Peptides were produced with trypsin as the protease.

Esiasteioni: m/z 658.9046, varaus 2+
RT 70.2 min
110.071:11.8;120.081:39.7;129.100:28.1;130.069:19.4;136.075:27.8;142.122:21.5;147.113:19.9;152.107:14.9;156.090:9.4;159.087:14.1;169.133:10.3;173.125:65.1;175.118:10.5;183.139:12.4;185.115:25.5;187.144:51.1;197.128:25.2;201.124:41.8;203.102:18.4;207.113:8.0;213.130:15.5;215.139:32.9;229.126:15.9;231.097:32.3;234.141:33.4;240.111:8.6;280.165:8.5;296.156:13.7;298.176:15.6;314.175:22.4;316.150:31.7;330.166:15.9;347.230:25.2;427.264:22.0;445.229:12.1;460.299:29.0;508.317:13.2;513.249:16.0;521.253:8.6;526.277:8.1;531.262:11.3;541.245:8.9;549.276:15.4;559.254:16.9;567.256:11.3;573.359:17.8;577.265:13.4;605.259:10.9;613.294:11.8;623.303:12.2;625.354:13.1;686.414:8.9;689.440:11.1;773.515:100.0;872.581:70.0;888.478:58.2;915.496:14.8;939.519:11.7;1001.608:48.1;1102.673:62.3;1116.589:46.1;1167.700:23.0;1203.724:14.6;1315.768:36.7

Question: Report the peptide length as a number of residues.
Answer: A total of 12 residues.

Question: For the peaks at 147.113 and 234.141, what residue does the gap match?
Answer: Gap: 87.028 | Match: serine (S) | Residue mass: 87.032

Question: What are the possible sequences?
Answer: LTTEVLSLLLSK
Confidence: firm
Next best: -

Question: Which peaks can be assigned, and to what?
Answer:
147.113,y1 +K
234.141,y2 +S
347.230,y3 +L
773.515,y7
872.581,y8 +V
1102.673,y10 +TE
1203.724,y11 +T
215.139,b2 +LT
445.229,b4 +TE
197.128,b2-H2O
298.176,b3-H2O
187.144,a2
330.166,TEV internal
Likely interfering peptide: SLDLDSIIDAVR (2+, m/z 658.85): y1 175.118, b2 201.124, b3 316.150, y6 686.414, y8 888.478, y10 1116.589